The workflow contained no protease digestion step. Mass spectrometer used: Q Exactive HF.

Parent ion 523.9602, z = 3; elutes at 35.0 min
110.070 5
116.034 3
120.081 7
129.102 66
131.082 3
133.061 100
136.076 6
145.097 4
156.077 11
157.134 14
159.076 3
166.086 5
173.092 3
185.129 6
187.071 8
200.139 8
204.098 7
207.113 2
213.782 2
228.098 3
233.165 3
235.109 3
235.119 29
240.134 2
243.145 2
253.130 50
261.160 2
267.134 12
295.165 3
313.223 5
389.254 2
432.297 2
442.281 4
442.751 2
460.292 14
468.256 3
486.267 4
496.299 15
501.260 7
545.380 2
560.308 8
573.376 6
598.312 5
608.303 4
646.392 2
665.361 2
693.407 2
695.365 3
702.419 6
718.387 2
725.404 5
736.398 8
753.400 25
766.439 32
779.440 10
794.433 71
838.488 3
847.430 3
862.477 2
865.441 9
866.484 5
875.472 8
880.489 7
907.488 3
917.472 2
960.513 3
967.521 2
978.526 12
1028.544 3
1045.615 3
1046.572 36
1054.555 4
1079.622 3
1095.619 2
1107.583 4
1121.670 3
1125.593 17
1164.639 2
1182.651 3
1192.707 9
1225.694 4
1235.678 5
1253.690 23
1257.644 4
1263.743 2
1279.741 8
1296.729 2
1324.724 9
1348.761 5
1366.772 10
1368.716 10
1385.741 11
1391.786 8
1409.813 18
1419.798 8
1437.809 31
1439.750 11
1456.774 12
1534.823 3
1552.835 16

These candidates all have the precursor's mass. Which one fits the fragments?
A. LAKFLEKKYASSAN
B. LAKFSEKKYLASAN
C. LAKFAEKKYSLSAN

A.

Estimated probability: 99%
Peak assignments: [(133.061, "y1"), (1437.809, "b13"), (1409.813, "a13"), (460.292, "b4"), (157.134, "a2"), (1456.774, "y13"), (1439.750, "y13-17"), (1385.741, "y12"), (1368.716, "y12-17"), (1366.772, "b12"), (1192.707, "b10"), (1279.741, "b11"), (187.071, "y2-17"), (1419.798, "b13-18"), (204.098, "y2"), (120.081, "Imm-F"), (185.129, "b2"), (573.376, "b5"), (136.076, "Imm-Y"), (702.419, "b6"), (313.223, "b3"), (1348.761, "b12-18"), (486.267, "y13^3"), (442.281, "b4-18"), (1257.644, "y11"), (1121.670, "b9"), (116.034, "y1-17"), (545.380, "a5"), (432.297, "a4"), (389.254, "int. KFL")]